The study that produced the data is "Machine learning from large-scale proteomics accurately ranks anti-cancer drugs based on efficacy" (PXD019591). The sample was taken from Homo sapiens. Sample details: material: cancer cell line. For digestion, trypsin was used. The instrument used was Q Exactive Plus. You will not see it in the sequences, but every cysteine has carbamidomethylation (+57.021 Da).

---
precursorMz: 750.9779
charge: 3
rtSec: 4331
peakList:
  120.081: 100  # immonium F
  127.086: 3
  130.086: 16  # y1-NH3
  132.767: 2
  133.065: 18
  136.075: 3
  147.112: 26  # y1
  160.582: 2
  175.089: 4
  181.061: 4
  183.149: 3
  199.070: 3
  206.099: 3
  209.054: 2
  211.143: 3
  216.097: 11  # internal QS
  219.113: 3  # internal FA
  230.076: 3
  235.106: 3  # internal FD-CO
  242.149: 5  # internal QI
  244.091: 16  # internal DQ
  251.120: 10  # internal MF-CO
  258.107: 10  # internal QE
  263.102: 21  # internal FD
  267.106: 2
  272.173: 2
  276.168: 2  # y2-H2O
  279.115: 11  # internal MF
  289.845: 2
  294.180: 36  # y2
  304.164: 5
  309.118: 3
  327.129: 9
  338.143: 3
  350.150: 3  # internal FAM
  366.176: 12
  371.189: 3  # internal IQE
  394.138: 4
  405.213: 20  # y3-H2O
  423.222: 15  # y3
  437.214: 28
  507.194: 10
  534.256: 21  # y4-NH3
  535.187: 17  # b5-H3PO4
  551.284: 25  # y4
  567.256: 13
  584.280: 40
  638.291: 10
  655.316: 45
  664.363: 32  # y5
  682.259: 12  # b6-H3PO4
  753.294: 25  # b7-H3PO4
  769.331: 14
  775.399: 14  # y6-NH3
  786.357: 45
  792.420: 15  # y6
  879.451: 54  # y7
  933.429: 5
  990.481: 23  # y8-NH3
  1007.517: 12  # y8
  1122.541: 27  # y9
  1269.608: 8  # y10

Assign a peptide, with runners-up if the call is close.
  AT(+79.97)S(+79.97)NVFAMFDQSQIQEFK - confident

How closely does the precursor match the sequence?
The theoretical value, m/z 750.9775, yields a relative error of +0.6 ppm.

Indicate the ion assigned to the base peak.
m/z 120.081 represents immonium F, namely the immonium ion of phenylalanine.